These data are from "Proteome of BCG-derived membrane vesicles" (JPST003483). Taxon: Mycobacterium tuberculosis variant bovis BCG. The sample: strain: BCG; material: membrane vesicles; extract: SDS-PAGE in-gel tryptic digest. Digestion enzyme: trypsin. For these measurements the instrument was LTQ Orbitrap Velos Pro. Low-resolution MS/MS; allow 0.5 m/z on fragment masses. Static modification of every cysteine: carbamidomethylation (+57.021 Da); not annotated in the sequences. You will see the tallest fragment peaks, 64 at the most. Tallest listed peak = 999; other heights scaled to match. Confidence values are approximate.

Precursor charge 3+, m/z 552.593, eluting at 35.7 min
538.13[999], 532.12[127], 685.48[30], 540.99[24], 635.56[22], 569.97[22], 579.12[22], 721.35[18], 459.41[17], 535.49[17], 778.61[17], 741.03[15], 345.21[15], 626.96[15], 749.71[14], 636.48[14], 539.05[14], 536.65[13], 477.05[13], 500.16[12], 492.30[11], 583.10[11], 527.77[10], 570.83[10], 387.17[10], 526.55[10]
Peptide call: unassigned